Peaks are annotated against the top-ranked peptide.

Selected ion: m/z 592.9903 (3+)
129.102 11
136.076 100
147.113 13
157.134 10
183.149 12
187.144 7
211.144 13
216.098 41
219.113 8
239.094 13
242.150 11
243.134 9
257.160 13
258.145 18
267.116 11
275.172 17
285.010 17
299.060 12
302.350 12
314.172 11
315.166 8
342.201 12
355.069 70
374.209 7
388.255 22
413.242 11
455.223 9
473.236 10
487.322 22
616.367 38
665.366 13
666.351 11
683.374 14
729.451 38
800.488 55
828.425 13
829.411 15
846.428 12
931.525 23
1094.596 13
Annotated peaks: 129.102 y1-H2O | 136.076 immonium Y | 147.113 y1 | 183.149 internal PL-CO | 211.144 internal PL | 216.098 b2 | 242.150 internal LQ | 243.134 internal IE | 257.160 y2-H2O | 258.145 y2-NH3 | 275.172 y2 | 314.172 internal AIE | 315.166 b3 | 342.201 internal IEV | 374.209 internal PLY | 388.255 y3 | 413.242 internal AIEV | 455.223 b5-H2O | 473.236 b5 | 487.322 y4 | 616.367 y5 | 665.366 b7-H2O | 666.351 b7-NH3 | 683.374 b7 | 729.451 y6 | 800.488 y7 | 828.425 b8-H2O | 829.411 b8-NH3 | 846.428 b8 | 931.525 y8 | 1094.596 y9
Rank 1: TNVGTPLYMAIEVLQK
Confidence in the match: 99%
Elemental formula: C80H133N19O24S
Theoretical neutral mass: 1775.9492 Da
Precursor mass error: -0.0 ppm
Bonds covered: 12 of 15
From protein: non-specific serine/threonine protein kinase (QR46_3720, A0A132NQK2)
Protein positions: 197-212
Species: Giardia duodenalis
Order not shown by the fragments: T1-N2, G4-T5, P6-L7

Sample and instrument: The origin of the sample is Giardia duodenalis assemblage B. Conditions of this sample: strain: WBC6; material: trophozoites; genotype: wild type (untransfected); medium: modified TYI-S-33. Protein cleavage by trypsin. Instrument used: Q Exactive HF. Fragmentation used: HCD.